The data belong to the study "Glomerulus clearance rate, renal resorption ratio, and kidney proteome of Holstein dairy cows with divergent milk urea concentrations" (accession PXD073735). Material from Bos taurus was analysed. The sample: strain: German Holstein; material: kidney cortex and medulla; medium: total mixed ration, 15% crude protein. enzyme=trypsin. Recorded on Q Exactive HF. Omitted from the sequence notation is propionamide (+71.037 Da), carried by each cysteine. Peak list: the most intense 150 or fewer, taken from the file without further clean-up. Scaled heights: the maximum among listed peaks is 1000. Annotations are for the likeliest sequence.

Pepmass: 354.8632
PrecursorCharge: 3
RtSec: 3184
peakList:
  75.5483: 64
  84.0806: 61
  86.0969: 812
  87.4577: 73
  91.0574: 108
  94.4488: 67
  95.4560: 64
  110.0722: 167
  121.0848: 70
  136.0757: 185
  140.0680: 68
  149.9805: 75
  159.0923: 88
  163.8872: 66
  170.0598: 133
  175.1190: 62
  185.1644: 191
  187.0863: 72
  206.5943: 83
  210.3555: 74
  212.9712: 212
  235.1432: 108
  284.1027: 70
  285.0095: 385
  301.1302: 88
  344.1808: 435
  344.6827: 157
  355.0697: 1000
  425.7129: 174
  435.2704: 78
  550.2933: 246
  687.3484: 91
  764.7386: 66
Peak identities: 175.1190 = y(1); 435.2704 = y(3); 550.2933 = y(4); 687.3484 = y(5); 344.1808 = y(5)²⁺; 425.7129 = y(6)²⁺; 185.1644 = a(2); 301.1302 = internal-YH; 86.0969 = immonium L/I; 110.0722 = immonium H; 136.0757 = immonium Y; 344.6827 = y(5)²⁺ isotope
Candidate peptides:
1) LVYHDLFR, confident, 99%
Mods: none; Formula: C51H75N13O12; Monoisotopic mass: 1061.5658 Da; Precursor error: +1.8 ppm; Bonds covered: 5 of 7; Precursor neutral mass: 1061.568 Da; Order taken from the database: L1-V2, L6-F7